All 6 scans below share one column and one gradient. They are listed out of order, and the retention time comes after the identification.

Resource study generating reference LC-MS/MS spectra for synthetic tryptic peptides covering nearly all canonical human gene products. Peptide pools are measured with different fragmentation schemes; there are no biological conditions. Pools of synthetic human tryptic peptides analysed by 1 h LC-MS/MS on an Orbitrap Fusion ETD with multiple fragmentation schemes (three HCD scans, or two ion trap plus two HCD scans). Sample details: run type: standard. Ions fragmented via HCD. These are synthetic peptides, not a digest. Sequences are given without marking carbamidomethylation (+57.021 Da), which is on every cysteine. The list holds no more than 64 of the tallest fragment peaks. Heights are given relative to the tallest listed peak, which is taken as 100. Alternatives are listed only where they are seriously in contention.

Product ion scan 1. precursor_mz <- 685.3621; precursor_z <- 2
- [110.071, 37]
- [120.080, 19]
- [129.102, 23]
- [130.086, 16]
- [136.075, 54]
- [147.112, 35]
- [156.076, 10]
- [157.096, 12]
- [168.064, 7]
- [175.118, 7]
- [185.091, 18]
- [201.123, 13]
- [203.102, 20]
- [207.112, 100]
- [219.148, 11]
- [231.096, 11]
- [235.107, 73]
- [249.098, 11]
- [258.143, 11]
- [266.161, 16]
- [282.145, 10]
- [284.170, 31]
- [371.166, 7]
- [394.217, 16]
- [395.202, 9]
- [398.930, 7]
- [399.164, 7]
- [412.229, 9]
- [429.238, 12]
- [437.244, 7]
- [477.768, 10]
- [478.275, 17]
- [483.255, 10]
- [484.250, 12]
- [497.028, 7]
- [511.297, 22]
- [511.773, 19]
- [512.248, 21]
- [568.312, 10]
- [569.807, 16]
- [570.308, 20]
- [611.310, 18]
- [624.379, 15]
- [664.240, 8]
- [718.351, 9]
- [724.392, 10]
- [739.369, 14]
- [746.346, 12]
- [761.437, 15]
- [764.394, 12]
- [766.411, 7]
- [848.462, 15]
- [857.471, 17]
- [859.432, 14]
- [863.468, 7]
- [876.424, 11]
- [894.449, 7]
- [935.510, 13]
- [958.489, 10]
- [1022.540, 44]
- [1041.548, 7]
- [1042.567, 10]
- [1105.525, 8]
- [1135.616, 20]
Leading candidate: AYISSSHLVQHK, probability 99%
Labelled peaks: 147.112: y1 | 284.170: y2 | 412.229: y3 | 511.297: y4 | 624.379: y5 | 761.437: y6 | 848.462: y7 | 935.510: y8 | 1022.540: y9 | 511.773: y9++ | 1135.616: y10 | 568.312: y10++ | 235.107: b2 | 746.346: b7 | 859.432: b8 | 958.489: b9 | 129.102: y1-H2O | 130.086: y1-NH3 | 266.161: y2-H2O | 394.217: y3-H2O | 395.202: y3-NH3 | 207.112: a2 | 718.351: a7 | 201.123: int. IS | 399.164: int. SSSH | 478.275: int. HLVQ | 110.071: immonium H | 136.075: immonium Y
tR = 24.7 min

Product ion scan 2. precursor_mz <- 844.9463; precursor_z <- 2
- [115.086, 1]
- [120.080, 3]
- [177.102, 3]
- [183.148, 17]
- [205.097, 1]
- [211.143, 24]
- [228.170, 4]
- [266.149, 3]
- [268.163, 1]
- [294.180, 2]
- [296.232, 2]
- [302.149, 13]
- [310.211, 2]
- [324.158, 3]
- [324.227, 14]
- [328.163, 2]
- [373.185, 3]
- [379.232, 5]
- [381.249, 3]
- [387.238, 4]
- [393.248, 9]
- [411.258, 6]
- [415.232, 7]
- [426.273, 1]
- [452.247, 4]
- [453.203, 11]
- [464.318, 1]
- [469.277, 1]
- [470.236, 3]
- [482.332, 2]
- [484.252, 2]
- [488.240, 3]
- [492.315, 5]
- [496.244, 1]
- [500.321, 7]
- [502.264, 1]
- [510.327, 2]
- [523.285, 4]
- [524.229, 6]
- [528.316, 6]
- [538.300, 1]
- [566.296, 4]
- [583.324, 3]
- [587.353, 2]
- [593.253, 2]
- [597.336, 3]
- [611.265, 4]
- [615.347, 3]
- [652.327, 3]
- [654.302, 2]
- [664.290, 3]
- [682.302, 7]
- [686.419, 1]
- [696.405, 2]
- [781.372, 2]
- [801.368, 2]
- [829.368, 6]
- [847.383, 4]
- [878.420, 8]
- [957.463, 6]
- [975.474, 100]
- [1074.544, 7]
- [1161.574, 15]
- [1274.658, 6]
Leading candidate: GFPLLSVPPEEASAFK, probability 99%
Labelled peaks: 294.180: y2 | 452.247: y4 | 523.285: y5 | 652.327: y6 | 781.372: y7 | 878.420: y8 | 975.474: y9 | 488.240: y9++ | 1074.544: y10 | 1161.574: y11 | 1274.658: y12 | 205.097: b2 | 302.149: b3 | 415.232: b4 | 528.316: b5 | 615.347: b6 | 957.463: y9-H2O | 597.336: b6-H2O | 696.405: b7-H2O | 177.102: a2 | 387.238: a4 | 500.321: a5 | 587.353: a6 | 183.148: int. PL-CO | 211.143: int. PL | 324.227: int. PLL | 411.258: int. PLLS | 510.327: int. PLLSV | 524.229: int. PPEEA | 611.265: int. PPEEAS | 120.080: immonium F
tR = 54.4 min

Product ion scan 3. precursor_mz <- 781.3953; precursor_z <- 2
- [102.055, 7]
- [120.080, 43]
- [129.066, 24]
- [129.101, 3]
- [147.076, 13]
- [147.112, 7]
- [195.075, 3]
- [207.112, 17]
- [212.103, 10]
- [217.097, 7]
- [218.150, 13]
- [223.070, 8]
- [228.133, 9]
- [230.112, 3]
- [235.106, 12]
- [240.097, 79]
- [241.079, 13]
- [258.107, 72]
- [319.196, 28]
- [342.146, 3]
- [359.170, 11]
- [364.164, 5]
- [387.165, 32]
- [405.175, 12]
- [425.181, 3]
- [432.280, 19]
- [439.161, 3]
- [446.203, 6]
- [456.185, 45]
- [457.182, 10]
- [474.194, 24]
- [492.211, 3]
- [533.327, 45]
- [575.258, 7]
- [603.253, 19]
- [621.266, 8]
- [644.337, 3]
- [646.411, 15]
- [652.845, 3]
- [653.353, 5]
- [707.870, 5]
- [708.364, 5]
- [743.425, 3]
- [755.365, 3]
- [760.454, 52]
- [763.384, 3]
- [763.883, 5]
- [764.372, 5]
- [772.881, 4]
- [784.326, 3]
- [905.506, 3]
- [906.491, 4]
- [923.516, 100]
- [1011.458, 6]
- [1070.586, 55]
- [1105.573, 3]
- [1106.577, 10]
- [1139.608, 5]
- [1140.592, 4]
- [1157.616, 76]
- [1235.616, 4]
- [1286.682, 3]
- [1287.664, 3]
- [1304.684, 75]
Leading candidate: EQFSFYNITLTAK, probability 99%
Labelled peaks: 147.112: y1 | 218.150: y2 | 319.196: y3 | 432.280: y4 | 533.327: y5 | 646.411: y6 | 760.454: y7 | 923.516: y8 | 1070.586: y9 | 1157.616: y10 | 1304.684: y11 | 652.845: y11++ | 258.107: b2 | 405.175: b3 | 492.211: b4 | 129.101: y1-H2O | 743.425: y7-NH3 | 905.506: y8-H2O | 906.491: y8-NH3 | 1139.608: y10-H2O | 1140.592: y10-NH3 | 1286.682: y11-H2O | 1287.664: y11-NH3 | 644.337: y11-NH3++ | 707.870: y12-H2O++ | 708.364: y12-NH3++ | 240.097: b2-H2O | 241.079: b2-NH3 | 387.165: b3-H2O | 474.194: b4-H2O | 621.266: b5-H2O | 784.326: b6-H2O | 1011.458: b8-H2O | 102.055: a1 | 230.112: a2 | 772.881: p-NH3++ | 207.112: int. FS-CO | 217.097: int. FS-H2O | 228.133: int. NI | 235.106: int. FS | 425.181: int. FYN | 120.080: immonium F
tR = 50.6 min

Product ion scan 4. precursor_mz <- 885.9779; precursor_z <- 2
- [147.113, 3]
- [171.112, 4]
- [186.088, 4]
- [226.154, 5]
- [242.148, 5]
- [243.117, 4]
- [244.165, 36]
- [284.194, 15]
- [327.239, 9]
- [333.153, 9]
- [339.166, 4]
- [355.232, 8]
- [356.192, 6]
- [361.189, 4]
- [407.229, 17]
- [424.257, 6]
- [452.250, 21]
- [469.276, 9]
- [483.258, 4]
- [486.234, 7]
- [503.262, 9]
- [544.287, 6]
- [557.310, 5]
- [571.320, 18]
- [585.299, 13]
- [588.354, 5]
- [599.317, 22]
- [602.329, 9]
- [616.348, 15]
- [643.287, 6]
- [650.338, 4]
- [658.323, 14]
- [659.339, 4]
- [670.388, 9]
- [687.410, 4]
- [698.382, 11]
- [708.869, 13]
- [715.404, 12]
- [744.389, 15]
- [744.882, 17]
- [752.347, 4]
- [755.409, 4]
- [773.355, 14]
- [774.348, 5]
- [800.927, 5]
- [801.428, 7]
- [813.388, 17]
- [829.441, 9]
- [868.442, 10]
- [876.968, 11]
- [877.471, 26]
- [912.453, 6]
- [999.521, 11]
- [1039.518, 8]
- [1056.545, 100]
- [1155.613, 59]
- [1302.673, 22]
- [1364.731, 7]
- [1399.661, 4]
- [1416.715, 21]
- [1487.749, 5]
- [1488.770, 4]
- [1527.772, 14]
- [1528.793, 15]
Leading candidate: IGLANFVGIIDNHYPK, probability 99%
Labelled peaks: 147.113: y1 | 244.165: y2 | 407.229: y3 | 544.287: y4 | 658.323: y5 | 773.355: y6 | 999.521: y8 | 1056.545: y9 | 1155.613: y10 | 1302.673: y11 | 1416.715: y12 | 708.869: y12++ | 1487.749: y13 | 744.389: y13++ | 800.927: y14++ | 829.441: y15++ | 171.112: b2 | 284.194: b3 | 355.232: b4 | 469.276: b5 | 616.348: b6 | 715.404: b7 | 1364.731: b13 | 1527.772: b14 | 226.154: y2-H2O | 868.442: y7-H2O | 1039.518: y9-NH3 | 452.250: b5-NH3 | 599.317: b6-NH3 | 698.382: b7-NH3 | 755.409: b8-NH3 | 327.239: a4 | 876.968: p-H2O++ | 877.471: p-NH3++ | 186.088: int. AN | 242.148: int. GLA | 333.153: int. ANF | 356.192: int. GLAN | 801.428: y14++ 13C
tR = 58.4 min

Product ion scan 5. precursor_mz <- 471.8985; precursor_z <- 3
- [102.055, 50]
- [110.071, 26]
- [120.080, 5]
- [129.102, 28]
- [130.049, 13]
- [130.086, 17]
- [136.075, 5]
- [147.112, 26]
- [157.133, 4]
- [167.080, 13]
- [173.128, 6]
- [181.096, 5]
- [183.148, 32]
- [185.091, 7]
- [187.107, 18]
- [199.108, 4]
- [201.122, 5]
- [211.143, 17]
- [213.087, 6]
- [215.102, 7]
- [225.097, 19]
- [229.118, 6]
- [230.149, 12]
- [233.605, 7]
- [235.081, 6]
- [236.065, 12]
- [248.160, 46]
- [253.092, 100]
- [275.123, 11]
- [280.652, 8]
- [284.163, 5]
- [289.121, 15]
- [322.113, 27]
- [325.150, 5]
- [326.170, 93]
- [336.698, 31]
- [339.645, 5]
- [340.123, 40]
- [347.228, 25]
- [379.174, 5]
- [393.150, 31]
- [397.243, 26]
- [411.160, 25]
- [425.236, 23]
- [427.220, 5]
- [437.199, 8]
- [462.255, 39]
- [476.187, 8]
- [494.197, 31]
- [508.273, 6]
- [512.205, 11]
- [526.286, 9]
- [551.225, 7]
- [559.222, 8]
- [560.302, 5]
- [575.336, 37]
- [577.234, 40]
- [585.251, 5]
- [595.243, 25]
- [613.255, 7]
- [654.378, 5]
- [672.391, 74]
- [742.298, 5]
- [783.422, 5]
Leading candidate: DHSATTEPLDVTK, probability 99%
Labelled peaks: 147.112: y1 | 248.160: y2 | 347.228: y3 | 462.255: y4 | 575.336: y5 | 672.391: y6 | 336.698: y6++ | 253.092: b2 | 340.123: b3 | 411.160: b4 | 512.205: b5 | 613.255: b6 | 742.298: b7 | 129.102: y1-H2O | 130.086: y1-NH3 | 230.149: y2-H2O | 654.378: y6-H2O | 783.422: y7-H2O | 235.081: b2-H2O | 322.113: b3-H2O | 393.150: b4-H2O | 494.197: b5-H2O | 595.243: b6-H2O | 225.097: a2 | 173.128: int. VT-CO | 183.148: int. PL-CO | 187.107: int. DV-CO | 201.122: int. VT | 211.143: int. PL | 215.102: int. DV | 229.118: int. LD | 326.170: int. PLD | 425.236: int. PLDV | 526.286: int. PLDVT | 102.055: immonium E | 110.071: immonium H
tR = 26.0 min

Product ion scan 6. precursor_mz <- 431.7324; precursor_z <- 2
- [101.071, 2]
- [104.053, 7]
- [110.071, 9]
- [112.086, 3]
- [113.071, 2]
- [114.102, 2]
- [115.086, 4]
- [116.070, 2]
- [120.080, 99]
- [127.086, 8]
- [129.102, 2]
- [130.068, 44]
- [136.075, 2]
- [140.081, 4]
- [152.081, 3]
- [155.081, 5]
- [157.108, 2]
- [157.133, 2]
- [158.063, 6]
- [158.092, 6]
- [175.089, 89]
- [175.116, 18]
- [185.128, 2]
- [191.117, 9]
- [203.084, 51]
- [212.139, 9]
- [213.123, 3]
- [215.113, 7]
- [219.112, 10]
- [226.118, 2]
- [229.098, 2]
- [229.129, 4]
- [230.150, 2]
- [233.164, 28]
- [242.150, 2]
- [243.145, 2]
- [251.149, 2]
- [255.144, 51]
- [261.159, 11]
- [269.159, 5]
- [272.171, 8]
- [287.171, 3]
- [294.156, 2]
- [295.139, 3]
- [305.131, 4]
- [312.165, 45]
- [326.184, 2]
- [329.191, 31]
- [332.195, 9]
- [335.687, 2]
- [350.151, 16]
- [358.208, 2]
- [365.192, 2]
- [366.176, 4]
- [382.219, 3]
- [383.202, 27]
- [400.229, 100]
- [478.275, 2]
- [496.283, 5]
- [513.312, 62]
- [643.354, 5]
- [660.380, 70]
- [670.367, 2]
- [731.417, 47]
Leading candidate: MAFLAGPR, probability 99%
Labelled peaks: 175.116: y1 | 272.171: y2 | 329.191: y3 | 400.229: y4 | 513.312: y5 | 660.380: y6 | 731.417: y7 | 203.084: b2 | 350.151: b3 | 157.108: y1-H2O | 158.092: y1-NH3 | 255.144: y2-NH3 | 312.165: y3-NH3 | 382.219: y4-H2O | 383.202: y4-NH3 | 496.283: y5-NH3 | 643.354: y6-NH3 | 175.089: a2 | 127.086: int. GP-CO | 155.081: int. GP | 157.133: int. LA-CO | 185.128: int. LA | 191.117: int. AF-CO | 219.112: int. AF | 226.118: int. AGP | 233.164: int. FL-CO | 242.150: int. LAG | 261.159: int. FL | 332.195: int. AFL | 104.053: immonium M | 112.086: immonium R-NH3 | 120.080: immonium F
tR = 37.6 min